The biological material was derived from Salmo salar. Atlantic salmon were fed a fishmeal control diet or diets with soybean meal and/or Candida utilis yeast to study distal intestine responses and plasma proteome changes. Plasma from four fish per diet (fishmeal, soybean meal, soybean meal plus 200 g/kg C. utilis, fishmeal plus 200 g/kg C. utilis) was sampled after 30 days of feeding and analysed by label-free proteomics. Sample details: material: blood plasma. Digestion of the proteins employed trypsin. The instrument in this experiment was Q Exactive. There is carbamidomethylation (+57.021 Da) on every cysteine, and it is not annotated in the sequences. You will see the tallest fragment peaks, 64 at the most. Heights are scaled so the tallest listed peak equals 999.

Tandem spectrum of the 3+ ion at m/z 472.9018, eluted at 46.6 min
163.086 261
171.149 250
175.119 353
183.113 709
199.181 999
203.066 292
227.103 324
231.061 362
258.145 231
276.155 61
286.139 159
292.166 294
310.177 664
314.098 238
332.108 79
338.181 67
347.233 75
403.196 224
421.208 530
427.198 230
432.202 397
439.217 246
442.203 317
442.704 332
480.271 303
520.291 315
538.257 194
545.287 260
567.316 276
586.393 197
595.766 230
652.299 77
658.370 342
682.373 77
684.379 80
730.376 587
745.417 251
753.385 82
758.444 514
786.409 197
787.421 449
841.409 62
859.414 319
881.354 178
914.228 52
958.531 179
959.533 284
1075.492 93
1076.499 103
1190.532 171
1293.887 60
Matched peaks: 310.177 -> y2 +YK, 439.217 -> y3 +E, 567.316 -> y4 +K, 730.376 -> y5 +Y, 859.414 -> y6 +E, 1075.492 -> y8 +DT, 538.257 -> y8^2, 1190.532 -> y9 +D, 595.766 -> y9^2, 652.299 -> y10^2 +L, 292.166 -> y2-H2O, 421.208 -> y3-H2O, 841.409 -> y6-H2O, 199.181 -> a2, 314.098 -> internal DDT-H2O, 332.108 -> internal DDT, 1076.499 -> y8 M+1
Candidates, best first:
- LLDDTEYKEYK, very strong
Error: +1.1 ppm; Intensity explained: 38%; Cleavage: one end was not made by the enzyme; Residues whose order the peaks leave open: D4-T5, Y10-K11